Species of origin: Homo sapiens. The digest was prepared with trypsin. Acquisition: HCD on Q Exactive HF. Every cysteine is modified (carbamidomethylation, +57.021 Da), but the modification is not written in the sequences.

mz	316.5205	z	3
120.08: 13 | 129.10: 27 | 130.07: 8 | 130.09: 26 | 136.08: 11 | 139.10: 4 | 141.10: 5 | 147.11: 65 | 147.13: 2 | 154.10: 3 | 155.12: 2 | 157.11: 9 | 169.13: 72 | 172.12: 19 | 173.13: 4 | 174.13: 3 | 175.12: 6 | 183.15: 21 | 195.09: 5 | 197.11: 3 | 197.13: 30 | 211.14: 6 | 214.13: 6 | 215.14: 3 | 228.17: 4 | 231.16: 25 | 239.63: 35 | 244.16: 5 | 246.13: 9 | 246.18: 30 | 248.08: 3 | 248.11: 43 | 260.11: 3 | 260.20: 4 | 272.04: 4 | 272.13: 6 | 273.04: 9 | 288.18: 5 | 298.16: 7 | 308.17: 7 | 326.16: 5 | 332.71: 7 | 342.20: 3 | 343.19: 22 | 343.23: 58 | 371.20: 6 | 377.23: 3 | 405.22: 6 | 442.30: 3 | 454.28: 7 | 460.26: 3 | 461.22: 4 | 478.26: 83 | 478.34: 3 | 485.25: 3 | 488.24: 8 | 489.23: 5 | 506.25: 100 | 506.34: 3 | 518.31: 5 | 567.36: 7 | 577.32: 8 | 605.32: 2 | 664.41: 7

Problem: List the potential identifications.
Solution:
* RWYVPVK: firm, 99%

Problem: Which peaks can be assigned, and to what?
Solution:
506.25: b3+
478.26: a3+
169.13: internal-VP-CO
147.11: y1+
343.23: y3+
197.13: internal-VP
246.18: y2+
129.10: y1-H2O+
130.09: y1-NH3+
343.19: b2+
172.12: y3++
136.08: imm(Y)
488.24: b3-H2O+
577.32: a4+
489.23: b3-NH3+
326.16: b2-NH3+
228.17: y2-H2O+
442.30: y4+
605.32: b4+

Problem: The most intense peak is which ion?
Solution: For m/z 506.25, the assignment is b3+: the first 3 residues (RWY), charge 1+.

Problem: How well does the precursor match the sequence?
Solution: We calculate m/z 316.5202, so the error is +0.8 ppm.

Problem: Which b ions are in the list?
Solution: b2, b3 and b4.

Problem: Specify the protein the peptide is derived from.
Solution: Phosphatidylinositol-glycan-specific phospholipase D (GPLD1, P80108), residues 181 to 187.